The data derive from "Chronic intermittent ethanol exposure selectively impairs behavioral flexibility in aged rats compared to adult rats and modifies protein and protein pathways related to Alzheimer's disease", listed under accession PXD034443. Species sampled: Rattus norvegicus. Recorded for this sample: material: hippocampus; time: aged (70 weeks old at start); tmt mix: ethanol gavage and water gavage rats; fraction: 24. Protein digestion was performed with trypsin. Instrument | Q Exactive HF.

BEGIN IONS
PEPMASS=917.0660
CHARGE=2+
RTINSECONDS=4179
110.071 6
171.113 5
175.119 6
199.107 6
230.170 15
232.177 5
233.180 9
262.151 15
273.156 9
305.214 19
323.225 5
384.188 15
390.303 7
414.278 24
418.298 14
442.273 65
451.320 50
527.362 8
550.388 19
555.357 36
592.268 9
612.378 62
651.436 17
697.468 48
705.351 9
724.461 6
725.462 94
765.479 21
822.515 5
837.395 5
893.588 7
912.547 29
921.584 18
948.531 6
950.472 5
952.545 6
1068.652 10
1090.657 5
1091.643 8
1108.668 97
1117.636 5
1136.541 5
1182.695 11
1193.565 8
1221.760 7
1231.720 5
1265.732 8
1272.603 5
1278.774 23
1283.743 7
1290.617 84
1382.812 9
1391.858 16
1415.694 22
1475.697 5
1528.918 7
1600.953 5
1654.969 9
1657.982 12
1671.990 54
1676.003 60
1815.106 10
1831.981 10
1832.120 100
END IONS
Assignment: (+304.21)-HLGLPVFNTVK(+304.21)
ID confidence: confident
Modified residues: a TMTpro tag on the N-terminus and a TMTpro tag on K11
Elemental formula: C74[13C]14H143N17[15N]4O20
Calculated mass: 1832.1169 Da
Explained intensity: 57%
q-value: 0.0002
Source protein: Succinate--CoA ligase [ADP/GDP-forming] subunit alpha, mitochondrial (Suclg1, P13086)
Position in protein: 95-105
Species: Rattus norvegicus
Identified fragments:
* 451.320 = y1
* 550.388 = y2
* 651.436 = y3
* 765.479 = y4
* 912.547 = y5
* 1108.668 = y7
* 1221.760 = y8
* 1278.774 = y9
* 1391.858 = y10
* 442.273 = b1
* 555.357 = b2
* 612.378 = b3
* 725.462 = b4
* 822.515 = b5
* 921.584 = b6
* 1068.652 = b7
* 1182.695 = b8
* 1283.743 = b9
* 1382.812 = b10
* 1090.657 = y7-H2O
* 1091.643 = y7-NH3
* 1265.732 = b9-H2O
* 414.278 = a1
* 527.362 = a2
* 697.468 = a4
* 893.588 = a6
* 171.113 = LG internal
* 110.071 = H immonium
* 305.214 = whole tag